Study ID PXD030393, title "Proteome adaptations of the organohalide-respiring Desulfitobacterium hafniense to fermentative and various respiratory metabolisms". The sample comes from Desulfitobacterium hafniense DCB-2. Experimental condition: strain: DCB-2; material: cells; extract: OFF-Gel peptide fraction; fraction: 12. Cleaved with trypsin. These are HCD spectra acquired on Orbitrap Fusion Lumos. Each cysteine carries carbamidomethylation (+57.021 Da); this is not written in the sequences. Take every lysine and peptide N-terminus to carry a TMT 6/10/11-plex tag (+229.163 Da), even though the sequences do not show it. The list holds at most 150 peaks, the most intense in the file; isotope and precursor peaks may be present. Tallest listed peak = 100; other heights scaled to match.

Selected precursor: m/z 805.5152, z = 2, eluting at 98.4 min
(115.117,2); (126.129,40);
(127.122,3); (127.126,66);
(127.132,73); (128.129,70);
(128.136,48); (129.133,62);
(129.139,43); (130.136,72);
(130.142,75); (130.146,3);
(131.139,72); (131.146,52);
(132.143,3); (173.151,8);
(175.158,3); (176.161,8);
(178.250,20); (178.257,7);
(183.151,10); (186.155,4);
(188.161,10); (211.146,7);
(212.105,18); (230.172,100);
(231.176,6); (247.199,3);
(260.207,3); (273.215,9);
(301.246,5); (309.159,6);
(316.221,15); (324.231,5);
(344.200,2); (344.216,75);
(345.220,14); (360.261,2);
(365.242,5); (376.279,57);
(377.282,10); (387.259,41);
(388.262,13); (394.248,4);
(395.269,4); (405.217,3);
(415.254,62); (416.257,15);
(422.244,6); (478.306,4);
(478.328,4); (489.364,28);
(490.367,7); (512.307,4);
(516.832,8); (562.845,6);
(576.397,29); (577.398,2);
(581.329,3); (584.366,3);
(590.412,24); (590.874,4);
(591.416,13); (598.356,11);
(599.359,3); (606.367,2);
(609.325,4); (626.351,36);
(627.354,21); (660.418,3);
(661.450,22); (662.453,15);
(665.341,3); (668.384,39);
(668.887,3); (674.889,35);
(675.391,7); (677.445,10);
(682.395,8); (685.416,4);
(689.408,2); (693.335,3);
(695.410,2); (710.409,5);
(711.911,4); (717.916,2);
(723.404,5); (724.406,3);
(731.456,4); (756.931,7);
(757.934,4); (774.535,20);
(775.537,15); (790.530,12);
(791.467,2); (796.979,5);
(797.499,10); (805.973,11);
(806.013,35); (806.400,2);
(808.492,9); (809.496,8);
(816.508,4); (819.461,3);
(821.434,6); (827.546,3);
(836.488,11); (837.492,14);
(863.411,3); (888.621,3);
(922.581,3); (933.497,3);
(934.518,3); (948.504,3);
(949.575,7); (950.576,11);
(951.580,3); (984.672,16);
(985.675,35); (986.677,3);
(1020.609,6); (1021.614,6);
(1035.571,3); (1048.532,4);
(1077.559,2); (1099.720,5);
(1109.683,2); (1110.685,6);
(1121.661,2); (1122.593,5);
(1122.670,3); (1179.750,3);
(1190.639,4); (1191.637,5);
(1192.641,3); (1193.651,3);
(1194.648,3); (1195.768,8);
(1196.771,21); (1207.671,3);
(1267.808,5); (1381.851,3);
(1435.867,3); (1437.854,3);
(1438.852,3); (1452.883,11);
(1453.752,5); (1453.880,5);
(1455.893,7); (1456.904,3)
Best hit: NAPNPILATLK (99%)
Calculated monoisotopic mass: 1608.9969 Da
Mass error: +11.8 ppm
Bonds covered: 10 of 10
From protein: NADH dehydrogenase (Quinone) (Dhaf_1397, B8FNS8)
Location: 506-516
Protein's organism: Desulfitobacterium hafniense
Precursor neutral mass: 1609.016 Da
Order not fixed by the main ion series: none
Peak identities:
reporter ion 126.129
reporter ion 127.122
reporter ion 127.126
reporter ion 127.132
reporter ion 128.129
reporter ion 128.136
reporter ion 129.133
reporter ion 129.139
reporter ion 130.136
reporter ion 130.142
reporter ion 130.146
reporter ion 131.139
reporter ion 131.146
reporter ion isotope 132.143
intact tag 230.172
intact tag isotope 231.176
internal PNP 309.159
a1 316.221
internal PIL 324.231
b1 344.216
b1 isotope 345.220
y1 376.279
y1 isotope 377.282
a2 387.259
a2 isotope 388.262
internal PILA 395.269
b2 415.254
b2 isotope 416.257
internal PNPI 422.244
y2 489.364
y2 isotope 490.367
b3 512.307
y3 590.412
y3 isotope 591.416
a4 598.356
a4 isotope 599.359
internal PNPILA 606.367
b4-NH3 609.325
b4 626.351
b4 isotope 627.354
y4 661.450
y4 isotope 662.453
a5 695.410
b5 723.404
b5 isotope 724.406
y5 774.535
y5 isotope 775.537
a6 808.492
a6 isotope 809.496
b6-NH3 819.461
b6 836.488
b7 949.575
y7 984.672
b8 1020.609
b8 isotope 1021.614
b9 1121.661
b9 isotope 1122.670
y9 1195.768